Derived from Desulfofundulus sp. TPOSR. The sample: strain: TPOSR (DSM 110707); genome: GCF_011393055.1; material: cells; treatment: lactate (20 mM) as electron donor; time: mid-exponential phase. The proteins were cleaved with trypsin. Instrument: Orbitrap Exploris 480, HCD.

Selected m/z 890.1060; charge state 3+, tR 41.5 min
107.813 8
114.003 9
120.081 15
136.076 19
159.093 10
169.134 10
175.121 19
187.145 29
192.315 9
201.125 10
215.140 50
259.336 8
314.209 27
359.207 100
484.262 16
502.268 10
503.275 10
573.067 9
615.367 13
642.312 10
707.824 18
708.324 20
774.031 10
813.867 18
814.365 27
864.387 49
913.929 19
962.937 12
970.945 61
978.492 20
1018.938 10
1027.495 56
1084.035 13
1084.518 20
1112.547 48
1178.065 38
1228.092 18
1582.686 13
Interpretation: TLVMGILNVTPDSFSDGGRFSDPSR, very likely
Calculated mass: 2667.2963 Da; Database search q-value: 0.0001; Protein: Dihydropteroate synthase (SAMN02745219_01051, A0A1M6DY68); Stretches of unproven order: T1-L2, P11-D12, S13-D16, G17-R19, F20-D22, P23-S24
Annotated peaks:
- 359.207: y3
- 970.945: y18^2
- 1027.495: y19^2
- 215.140: b2
- 864.387: y16^2
- 1112.547: y21^2
- 1178.065: y22^2
- 187.145: a2
- 814.365: y15^2 13C
- 314.209: b3
- 708.324: y6
- 978.492: y9
- 913.929: y17^2
- 175.121: y1
- 707.824: y13^2
- 813.867: y15^2
- 484.262: b5-H2O
- 120.081: immonium F
- 1084.035: y20^2
- 615.367: b6
- 502.268: b5
- 201.125: VT internal